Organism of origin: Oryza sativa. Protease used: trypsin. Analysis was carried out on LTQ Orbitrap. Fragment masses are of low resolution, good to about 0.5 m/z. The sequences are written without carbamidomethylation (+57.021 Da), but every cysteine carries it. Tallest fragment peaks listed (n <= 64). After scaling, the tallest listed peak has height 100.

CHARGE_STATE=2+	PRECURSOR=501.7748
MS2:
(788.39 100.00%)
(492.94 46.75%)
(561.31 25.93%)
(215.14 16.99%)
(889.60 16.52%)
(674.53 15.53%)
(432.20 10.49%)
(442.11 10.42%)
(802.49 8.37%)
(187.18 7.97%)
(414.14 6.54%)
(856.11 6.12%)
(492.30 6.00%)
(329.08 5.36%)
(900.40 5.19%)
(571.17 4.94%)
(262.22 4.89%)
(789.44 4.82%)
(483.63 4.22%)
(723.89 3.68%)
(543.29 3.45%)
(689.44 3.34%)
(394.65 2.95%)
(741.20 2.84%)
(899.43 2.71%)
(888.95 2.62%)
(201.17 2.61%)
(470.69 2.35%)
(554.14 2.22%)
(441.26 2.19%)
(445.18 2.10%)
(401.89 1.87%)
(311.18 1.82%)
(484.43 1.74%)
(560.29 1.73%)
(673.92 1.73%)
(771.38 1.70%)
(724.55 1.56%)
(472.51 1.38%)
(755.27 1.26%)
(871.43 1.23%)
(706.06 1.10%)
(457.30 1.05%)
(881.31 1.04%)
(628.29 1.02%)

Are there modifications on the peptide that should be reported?
No, nothing to report.

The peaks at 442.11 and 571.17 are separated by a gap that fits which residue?
Peak-to-peak difference 129.06; matches glutamate (E), residue mass 129.04.

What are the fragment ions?
a2 at 187.18 | b2 at 215.14 | y2 at 262.22 | b3 at 329.08 | y7 2+ at 394.65 | y4 at 432.20 | b4 at 442.11 | y8 2+ at 445.18 | precursor-H2O 2+ at 492.94 | b5-NH3 at 554.14 | y5 at 561.31 | b5 at 571.17 | b6 at 628.29 | y6 at 674.53 | b7 at 741.20 | y7 at 788.39 | y7 iso1 at 789.44 | y8 at 889.60

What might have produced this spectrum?
ITNIEGIDK - secure

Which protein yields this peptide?
Large ribosomal subunit protein bL21m (Os05g0557800, Q0DG17), residues 234 to 242.